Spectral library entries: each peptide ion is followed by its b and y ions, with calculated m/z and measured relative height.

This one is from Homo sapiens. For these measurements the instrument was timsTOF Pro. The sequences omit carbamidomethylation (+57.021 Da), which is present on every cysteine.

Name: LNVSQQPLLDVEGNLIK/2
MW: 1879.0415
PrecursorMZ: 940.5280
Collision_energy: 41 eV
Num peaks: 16
228.13 489 b2
327.20 428 b3
373.28 469 y3
414.23 224 b4
487.32 489 y4
542.29 454 b5
544.35 510 y5
670.35 999 b6
673.39 352 y6
772.46 280 y7
880.49 56 b8
887.48 413 y8
993.57 189 b9
1113.65 97 y10
1210.70 219 y11
1338.76 178 y12

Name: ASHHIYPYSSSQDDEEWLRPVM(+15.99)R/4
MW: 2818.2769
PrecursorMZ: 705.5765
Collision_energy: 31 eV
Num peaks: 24
355.17 578 b6++
403.70 547 b7++
421.22 429 y3
433.19 371 b4
485.23 999 b8++
518.28 360 y4
528.75 475 b9++
546.28 295 b5
551.79 410 y8++
572.26 536 b10++
615.78 425 b11++
616.32 325 y9++
673.83 344 y10++
674.38 310 y5
709.34 616 b6
731.34 406 y11++
795.37 276 y12++
838.89 237 y13++
882.40 586 y14++
925.92 398 y15++
969.46 302 b8
1007.45 264 y16++
1055.98 348 y17++
1056.49 352 b9

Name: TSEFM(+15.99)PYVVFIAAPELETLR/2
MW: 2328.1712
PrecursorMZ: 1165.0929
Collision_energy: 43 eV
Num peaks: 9
318.13 801 b3
465.20 574 b4
612.23 712 b5
857.47 603 y7
872.35 603 b7
928.51 564 y8
1070.49 376 b9
1112.63 999 y10
1217.55 109 b10

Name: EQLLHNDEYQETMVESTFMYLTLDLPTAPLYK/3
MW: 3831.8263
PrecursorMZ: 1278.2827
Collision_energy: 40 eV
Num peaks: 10
520.31 909 y4
591.35 864 y5
735.38 999 b6
789.45 415 y7
865.89 797 b14++
902.53 909 y8
1017.56 685 y9
1097.98 460 b18++
1231.69 819 y11
1344.78 292 y12

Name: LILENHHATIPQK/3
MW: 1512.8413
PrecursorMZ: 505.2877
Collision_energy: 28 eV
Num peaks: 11
372.22 259 y3
485.31 259 y4
523.28 242 y9++
586.36 151 y5
587.80 309 y10++
644.34 999 y11++
657.39 134 y6
684.38 329 b12++
720.40 157 b6
794.45 224 y7
1045.55 166 y9